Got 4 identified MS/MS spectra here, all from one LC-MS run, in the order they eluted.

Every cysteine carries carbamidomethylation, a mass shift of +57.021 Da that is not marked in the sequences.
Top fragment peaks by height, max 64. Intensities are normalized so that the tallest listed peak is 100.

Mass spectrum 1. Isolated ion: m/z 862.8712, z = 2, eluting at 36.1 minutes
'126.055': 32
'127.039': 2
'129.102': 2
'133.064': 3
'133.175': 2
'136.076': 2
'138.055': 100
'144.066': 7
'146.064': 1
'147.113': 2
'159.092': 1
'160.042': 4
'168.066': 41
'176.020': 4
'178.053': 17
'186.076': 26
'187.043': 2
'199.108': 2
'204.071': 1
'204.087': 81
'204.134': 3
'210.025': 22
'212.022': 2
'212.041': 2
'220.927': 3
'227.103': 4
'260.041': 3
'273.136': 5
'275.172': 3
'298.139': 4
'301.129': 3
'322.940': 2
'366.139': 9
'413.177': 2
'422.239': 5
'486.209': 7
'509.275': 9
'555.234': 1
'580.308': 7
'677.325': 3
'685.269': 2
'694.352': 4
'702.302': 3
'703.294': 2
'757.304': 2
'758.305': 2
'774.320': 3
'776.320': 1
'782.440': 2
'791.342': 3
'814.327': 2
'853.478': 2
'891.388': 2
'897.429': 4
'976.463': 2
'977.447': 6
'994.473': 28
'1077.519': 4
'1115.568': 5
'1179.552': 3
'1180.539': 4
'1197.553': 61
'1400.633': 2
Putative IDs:
- NWN[Glycan:HexNAc2Hex2]ASFAGK, good
Precursor error: -2.0 ppm; Intensity explained: 72%; Measured neutral mass: 1723.728 Da
Assignments:
y1-H2O: 129.10
ox HexNAc fragment: 138.06
ox HexNAc fragment: 144.07
y1: 147.11
imm W: 159.09
ox HexNAc-2H2O: 168.07
ox HexNAc-H2O: 186.08
ox HexNAc: 204.09
y2: 204.13
a2: 273.14
y3: 275.17
b2: 301.13
ox HexHexNAc: 366.14
y4: 422.24
b4: 486.21
y5: 509.28
b5-H2O: 555.23
y6: 580.31
y7-NH3: 677.33
y7: 694.35
b6-H2O: 702.30
b7-NH3: 774.32
b7: 791.34
Y0: 994.47
Y1: 1197.55
Y2: 1400.63

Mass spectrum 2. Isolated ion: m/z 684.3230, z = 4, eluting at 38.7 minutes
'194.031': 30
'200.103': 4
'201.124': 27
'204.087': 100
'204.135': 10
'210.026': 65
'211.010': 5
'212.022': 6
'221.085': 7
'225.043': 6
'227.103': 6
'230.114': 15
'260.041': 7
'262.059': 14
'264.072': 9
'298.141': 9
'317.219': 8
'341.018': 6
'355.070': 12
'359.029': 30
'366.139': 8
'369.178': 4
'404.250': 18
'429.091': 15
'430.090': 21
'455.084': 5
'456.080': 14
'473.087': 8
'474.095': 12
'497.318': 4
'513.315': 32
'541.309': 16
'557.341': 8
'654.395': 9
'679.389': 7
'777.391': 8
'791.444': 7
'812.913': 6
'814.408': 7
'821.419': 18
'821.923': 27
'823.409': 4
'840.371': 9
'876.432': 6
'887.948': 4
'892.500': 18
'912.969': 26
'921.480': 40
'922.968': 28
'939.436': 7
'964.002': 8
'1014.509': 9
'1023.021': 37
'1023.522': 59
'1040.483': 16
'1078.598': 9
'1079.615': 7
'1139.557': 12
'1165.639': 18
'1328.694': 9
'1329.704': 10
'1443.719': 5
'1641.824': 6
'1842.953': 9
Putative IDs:
- TVAQN[Glycan:HexNAc2Hex3]YSSVTHLHSIGK, good
Precursor error: +0.9 ppm; Intensity explained: 47%; Measured neutral mass: 2733.263 Da
Assignments:
b2: 201.12
ox HexNAc: 204.09
y2: 204.14
y3: 317.22
ox HexHexNAc: 366.14
y4: 404.25
y5: 541.31
y6: 654.40
y14-NH3++: 777.39
y7: 791.44
y15-NH3++: 812.91
y15++: 821.42
y15++ isotope: 821.92
y8: 892.50
Y0++: 921.48
Y1++: 1023.02
Y1++ isotope: 1023.52
y10: 1078.60
y11: 1165.64
y12: 1328.69
y12 isotope: 1329.70
y15: 1641.82

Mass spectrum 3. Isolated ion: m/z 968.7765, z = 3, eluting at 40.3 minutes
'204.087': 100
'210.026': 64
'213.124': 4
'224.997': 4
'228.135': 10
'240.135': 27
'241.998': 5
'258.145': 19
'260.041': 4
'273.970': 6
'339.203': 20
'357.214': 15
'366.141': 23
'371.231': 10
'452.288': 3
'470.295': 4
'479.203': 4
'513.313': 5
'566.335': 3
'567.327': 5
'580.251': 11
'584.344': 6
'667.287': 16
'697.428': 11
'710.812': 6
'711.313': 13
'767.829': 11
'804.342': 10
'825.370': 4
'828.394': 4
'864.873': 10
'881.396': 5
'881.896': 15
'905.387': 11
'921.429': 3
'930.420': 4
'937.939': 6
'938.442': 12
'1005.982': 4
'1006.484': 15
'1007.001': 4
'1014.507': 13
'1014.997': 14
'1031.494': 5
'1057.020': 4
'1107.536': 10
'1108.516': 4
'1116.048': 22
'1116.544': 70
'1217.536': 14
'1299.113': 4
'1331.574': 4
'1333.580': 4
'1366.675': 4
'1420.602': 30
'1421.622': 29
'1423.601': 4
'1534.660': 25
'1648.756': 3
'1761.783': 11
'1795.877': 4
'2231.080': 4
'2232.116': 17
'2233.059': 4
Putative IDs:
- VASVININPNTTHSTGSCR with an N-glycan of about 876 Da, composition not settled, good
Measured neutral mass: 2903.308 Da
Assignments:
ox HexNAc: 204.09
int IN: 228.14
b3-H2O: 240.14
b3: 258.15
b4-H2O: 339.20
b4: 357.21
ox HexHexNAc: 366.14
int ASVI: 371.23
b5-H2O: 452.29
b5: 470.30
y4: 479.20
b6-H2O: 566.34
y5: 580.25
b6: 584.34
y6: 667.29
b7: 697.43
y7: 804.34
y8: 905.39
Y0++: 1014.51
Y1++: 1116.05
y11: 1217.54
y12: 1331.57
Y1: 2231.08

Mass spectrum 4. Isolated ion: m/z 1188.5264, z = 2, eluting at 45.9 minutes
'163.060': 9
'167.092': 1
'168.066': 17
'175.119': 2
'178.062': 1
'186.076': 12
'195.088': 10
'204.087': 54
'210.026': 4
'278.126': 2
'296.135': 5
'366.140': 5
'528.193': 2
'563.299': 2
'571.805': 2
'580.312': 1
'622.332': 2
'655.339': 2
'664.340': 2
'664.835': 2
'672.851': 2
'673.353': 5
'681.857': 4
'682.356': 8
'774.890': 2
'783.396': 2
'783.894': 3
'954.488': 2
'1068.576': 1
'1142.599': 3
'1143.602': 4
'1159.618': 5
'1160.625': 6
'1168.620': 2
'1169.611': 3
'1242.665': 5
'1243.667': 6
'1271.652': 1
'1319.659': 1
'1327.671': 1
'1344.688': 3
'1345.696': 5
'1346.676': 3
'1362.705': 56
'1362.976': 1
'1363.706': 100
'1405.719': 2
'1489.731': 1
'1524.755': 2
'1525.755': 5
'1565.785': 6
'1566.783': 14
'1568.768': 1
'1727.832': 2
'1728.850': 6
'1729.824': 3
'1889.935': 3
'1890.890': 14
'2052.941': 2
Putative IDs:
- GHTLTLN[Glycan:HexNAc2Hex5]FTR, good
Precursor error: +0.3 ppm; Intensity explained: 45%; Measured neutral mass: 2375.038 Da
Assignments:
a2: 167.09
ox HexNAc-2H2O: 168.07
y1: 175.12
ox HexNAc-H2O: 186.08
b2: 195.09
ox HexNAc: 204.09
b3-H2O: 278.13
b3: 296.14
ox HexHexNAc: 366.14
ox Hex2HexNAc: 528.19
Y0++: 580.31
Y1++: 681.86
Y2++: 783.40
Y0: 1159.62
Y0 isotope: 1160.63
Y1: 1362.71
Y2: 1565.79
Y3: 1727.83

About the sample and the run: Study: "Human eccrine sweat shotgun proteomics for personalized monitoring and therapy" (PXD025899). Taxonomy: Homo sapiens. Recorded for this sample: run type: pooled QC. Peptides were generated by digestion with trypsin. Recorded with HCD fragmentation (instrument: Q Exactive Plus).